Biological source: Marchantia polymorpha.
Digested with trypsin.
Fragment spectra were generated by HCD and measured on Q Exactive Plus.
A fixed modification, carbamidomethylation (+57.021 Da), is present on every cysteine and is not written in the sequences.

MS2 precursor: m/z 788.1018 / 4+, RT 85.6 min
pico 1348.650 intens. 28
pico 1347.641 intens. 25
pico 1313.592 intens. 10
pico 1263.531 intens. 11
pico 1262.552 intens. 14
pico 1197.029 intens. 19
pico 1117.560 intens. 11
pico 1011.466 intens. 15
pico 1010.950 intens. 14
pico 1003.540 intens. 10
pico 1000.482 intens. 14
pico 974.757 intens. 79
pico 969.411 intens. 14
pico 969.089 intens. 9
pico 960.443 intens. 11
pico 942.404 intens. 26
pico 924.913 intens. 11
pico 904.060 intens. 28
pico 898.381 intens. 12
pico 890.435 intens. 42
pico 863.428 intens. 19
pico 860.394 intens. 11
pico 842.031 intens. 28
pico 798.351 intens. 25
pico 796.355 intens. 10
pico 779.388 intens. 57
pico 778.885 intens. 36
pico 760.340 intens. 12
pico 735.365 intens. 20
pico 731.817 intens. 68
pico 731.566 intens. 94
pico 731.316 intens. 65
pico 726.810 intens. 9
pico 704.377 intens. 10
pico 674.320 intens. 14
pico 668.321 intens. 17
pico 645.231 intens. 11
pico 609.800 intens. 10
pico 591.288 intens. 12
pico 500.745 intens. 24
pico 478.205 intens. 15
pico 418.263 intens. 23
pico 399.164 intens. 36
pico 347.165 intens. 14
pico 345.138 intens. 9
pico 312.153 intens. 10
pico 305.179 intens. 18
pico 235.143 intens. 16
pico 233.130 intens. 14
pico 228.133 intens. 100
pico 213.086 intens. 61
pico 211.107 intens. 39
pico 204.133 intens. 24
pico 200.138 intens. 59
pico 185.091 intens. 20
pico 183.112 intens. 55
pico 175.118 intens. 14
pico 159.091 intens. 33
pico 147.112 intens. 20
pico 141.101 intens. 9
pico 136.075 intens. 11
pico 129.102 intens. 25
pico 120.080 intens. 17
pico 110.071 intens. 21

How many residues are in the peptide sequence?
Its length is 27 residues.

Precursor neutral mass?
By the relation M = (m/z − 1.00728) × 4, M is 3148.378 Da.

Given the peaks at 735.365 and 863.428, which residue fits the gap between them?
Gap 128.063: glutamine (Q), residue mass 128.059.

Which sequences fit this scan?
LNPDWMDEQTAEKEDEAFHQAMDLTGK 0.99

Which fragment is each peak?
imm. H	110.071
imm. F	120.080
y1-H2O	129.102
y1	147.112
imm. W	159.091
int PD-CO	185.091
a2	200.138
y2	204.133
b2-NH3	211.107
int PD	213.086
b2	228.133
y3	305.179
int PDW	399.164
y4	418.263
y9 2+	500.745
y11 2+	609.800
int PDWMD	645.231
y12 2+	674.320
y25 4+	731.316
y25 4+ isotope	731.566
y13 2+	731.817
y7	735.365
y14 2+	796.355
y21 3+	798.351
y22 3+	842.031
y15 2+	860.394
y8	863.428
y23 3+	904.060
y16 2+	924.913
y24 3+	942.404
y17 2+	960.443
y25 3+	974.757
y9	1000.482
y18 2+	1010.950
y21 2+	1197.029
y22 2+	1262.552
y12	1347.641
y12 isotope	1348.650